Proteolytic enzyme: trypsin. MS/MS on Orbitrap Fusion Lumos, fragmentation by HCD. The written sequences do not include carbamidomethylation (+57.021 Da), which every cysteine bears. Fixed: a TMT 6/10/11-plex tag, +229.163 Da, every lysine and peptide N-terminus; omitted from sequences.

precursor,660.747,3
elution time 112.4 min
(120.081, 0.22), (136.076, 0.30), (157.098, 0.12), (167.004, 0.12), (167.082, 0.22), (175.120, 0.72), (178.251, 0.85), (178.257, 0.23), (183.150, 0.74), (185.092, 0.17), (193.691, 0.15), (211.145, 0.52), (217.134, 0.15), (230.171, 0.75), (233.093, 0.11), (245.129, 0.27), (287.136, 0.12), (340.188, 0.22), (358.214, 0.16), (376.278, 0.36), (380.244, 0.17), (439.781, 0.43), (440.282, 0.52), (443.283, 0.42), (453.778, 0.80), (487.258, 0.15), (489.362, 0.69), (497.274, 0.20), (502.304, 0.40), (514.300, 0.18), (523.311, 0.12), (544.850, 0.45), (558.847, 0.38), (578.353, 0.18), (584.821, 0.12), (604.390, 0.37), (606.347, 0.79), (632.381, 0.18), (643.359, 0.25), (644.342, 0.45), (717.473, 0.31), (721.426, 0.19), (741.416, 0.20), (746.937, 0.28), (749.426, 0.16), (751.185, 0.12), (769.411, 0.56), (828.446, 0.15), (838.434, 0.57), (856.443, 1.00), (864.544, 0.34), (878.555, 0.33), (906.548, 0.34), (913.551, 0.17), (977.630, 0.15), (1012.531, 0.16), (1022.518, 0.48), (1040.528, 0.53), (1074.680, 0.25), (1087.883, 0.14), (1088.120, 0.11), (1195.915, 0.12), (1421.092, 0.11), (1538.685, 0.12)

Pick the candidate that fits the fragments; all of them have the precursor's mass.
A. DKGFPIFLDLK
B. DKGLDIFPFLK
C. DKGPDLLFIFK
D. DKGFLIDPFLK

DKGFPIFLDLK, choice A. The matched b and y ions number 13 for A, 3 for B, 2 for C and 6 for D.

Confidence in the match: firm, 99%
Peak assignments: 120.08 -> Imm-F, 230.17 -> whole tag, 358.21 -> internal-FPI, 376.28 -> y1, 380.24 -> b3++, 453.78 -> b4++, 489.36 -> y2, 502.30 -> b5++, 558.85 -> b6++, 604.39 -> y3, 632.38 -> b7++, 717.47 -> y4, 864.54 -> y5, 878.56 -> a4, 906.55 -> b4, 977.63 -> y6, 1074.68 -> y7